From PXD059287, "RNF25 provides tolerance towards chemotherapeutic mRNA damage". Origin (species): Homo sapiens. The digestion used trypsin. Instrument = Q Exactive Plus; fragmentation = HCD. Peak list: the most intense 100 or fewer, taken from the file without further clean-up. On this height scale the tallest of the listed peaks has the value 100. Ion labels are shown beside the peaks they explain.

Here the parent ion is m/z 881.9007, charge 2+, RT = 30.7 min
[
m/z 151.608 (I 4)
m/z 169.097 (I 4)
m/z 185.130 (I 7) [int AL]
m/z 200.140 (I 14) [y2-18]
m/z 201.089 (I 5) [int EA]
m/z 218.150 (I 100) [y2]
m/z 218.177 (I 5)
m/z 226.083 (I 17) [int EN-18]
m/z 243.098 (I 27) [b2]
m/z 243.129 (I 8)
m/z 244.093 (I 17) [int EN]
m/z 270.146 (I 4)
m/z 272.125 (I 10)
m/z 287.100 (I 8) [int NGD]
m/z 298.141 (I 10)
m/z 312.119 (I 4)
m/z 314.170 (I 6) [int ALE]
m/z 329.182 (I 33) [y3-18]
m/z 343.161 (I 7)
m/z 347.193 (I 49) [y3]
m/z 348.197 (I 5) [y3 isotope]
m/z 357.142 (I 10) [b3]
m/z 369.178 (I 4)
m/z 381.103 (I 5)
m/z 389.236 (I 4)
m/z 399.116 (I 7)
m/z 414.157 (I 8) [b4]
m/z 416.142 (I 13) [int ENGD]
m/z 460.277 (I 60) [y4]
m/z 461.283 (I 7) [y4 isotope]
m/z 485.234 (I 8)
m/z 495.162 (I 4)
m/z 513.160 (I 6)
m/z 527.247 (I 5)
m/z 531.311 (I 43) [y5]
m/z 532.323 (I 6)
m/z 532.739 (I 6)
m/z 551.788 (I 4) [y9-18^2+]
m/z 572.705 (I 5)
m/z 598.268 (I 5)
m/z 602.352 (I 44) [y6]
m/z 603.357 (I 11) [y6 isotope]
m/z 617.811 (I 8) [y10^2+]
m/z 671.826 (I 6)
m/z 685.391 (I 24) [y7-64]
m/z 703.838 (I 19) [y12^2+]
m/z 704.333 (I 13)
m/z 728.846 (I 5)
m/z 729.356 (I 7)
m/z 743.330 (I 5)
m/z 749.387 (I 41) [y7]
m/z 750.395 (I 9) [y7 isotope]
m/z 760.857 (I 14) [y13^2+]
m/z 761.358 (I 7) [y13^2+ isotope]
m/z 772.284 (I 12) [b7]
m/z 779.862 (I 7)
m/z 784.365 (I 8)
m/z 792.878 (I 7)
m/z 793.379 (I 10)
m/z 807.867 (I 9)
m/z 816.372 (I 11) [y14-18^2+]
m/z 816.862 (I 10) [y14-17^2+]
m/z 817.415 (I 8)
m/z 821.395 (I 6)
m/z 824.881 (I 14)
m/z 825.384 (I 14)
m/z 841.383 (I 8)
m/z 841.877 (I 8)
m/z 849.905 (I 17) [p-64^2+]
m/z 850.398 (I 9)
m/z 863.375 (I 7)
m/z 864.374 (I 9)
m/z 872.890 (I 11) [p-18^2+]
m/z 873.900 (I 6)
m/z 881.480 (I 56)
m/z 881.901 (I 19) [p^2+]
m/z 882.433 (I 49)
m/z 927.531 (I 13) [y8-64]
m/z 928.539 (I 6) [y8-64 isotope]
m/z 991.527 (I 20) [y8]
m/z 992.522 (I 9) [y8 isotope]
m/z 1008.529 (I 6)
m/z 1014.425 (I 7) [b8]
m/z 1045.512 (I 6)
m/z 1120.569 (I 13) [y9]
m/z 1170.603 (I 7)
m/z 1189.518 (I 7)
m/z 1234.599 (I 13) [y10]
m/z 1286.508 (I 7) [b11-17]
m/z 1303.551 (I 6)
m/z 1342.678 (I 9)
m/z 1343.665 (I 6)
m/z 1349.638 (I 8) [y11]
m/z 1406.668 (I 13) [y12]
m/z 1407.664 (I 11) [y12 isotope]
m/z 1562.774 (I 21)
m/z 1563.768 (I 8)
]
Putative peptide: (ac)-AENGDNEK(gg)M(ox)AALEAK
Confidence: 99%
Runners-up: none
Formula: C70H115N21O30S | Calculated monoisotopic mass: 1761.7839 Da | Mass error: +1.6 ppm | Matched intensity: 63% | Bonds covered: 12 of 14 | From protein: Lupus La protein (SSB, P05455) | Protein positions: 2-16 | Species: Homo sapiens | Observed mass: 1761.787 Da | Order taken from the database: A1-E2, A14-K15